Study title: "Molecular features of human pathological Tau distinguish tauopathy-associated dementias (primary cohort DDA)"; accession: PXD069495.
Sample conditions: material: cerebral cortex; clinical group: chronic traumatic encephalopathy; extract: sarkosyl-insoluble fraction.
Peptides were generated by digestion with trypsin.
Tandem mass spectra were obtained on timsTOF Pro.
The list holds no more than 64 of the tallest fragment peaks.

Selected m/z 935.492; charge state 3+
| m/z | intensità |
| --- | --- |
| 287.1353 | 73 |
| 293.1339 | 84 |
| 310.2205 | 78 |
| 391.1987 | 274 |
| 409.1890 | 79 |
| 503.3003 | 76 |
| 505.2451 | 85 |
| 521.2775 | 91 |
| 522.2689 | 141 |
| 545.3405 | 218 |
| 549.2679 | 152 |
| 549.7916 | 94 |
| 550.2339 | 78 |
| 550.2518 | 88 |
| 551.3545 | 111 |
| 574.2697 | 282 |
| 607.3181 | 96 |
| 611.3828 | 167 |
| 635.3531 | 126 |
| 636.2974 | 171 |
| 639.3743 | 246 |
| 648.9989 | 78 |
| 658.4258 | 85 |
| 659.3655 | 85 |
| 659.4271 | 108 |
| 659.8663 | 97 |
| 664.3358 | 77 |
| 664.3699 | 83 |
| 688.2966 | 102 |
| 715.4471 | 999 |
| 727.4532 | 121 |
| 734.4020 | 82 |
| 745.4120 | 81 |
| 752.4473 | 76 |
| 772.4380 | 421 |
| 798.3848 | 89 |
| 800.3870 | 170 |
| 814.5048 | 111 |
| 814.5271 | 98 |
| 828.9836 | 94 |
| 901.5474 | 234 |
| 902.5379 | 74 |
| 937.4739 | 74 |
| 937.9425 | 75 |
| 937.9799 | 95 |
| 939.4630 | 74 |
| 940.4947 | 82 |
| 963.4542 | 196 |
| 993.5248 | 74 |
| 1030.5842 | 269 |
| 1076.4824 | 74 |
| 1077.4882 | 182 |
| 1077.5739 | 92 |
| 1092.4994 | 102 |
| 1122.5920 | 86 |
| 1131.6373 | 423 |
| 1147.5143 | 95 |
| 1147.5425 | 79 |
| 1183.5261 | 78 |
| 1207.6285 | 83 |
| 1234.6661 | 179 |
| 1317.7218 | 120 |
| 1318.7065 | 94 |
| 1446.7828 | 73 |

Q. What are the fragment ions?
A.
545.3405,y5+
658.4258,y6+
715.4471,y7+
814.5048,y8+
901.5474,y9+
1030.5842,y10+
1131.6373,y11+
1317.7218,y12+
659.3655,y12++
1207.6285,y23++
391.1987,b3+
549.2679,b5+
636.2974,b6+
1076.4824,b10+
1147.5143,b11+
287.1353,QAS internal
659.8663,y12++ iso1

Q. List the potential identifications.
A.
#1 VYQASSPDEVALVQWTESVGLTLVGR (99%)

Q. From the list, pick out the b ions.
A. b3, b5, b6, b10 and b11.

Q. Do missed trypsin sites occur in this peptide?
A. It has none.

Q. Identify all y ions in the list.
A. y5, y6, y7, y8, y9, y10, y11, y12 and y23.